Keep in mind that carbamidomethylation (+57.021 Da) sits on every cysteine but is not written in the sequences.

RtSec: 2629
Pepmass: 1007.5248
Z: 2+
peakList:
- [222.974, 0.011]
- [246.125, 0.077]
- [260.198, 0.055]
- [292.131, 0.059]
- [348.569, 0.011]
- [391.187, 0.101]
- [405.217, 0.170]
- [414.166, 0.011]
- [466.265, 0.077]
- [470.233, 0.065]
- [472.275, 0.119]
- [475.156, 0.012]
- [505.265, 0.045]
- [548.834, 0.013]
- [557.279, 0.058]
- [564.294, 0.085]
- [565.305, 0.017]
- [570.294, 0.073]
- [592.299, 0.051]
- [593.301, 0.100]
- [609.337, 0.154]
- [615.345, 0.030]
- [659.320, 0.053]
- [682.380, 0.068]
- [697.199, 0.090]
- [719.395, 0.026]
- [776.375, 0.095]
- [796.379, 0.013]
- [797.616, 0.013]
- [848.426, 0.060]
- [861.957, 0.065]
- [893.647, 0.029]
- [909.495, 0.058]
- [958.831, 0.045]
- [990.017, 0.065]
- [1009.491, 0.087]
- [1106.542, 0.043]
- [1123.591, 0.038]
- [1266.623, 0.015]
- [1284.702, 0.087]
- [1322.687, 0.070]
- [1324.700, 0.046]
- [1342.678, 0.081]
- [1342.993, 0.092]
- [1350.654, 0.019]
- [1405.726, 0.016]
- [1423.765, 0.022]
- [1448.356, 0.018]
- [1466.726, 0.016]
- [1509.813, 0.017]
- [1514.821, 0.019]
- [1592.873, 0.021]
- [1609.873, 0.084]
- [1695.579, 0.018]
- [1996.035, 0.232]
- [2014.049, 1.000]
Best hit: YQIWTTVVDWIHPDLK [near certain]
Modifications: none | Formula: C97H140N22O25 | Precursor error: -0.5 ppm | Bond coverage: 8 of 15 | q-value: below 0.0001 | Taxon: Homo sapiens | Neutral mass: 2013.035 Da
Peaks accounted for: 2014.049 [prec], 405.217 [b3], 609.337 [y5], 472.275 [y4], 776.375 [b6-NH3], 1322.687 [y11], 861.957 [y14²⁺], 292.131 [b2], 260.198 [y2], 592.299 [y5-NH3], 1106.542 [b9], 1423.765 [y12], 1405.726 [b11]

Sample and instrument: Organism of origin: Homo sapiens. Peptides were produced with trypsin as the protease. Instrument: maXis.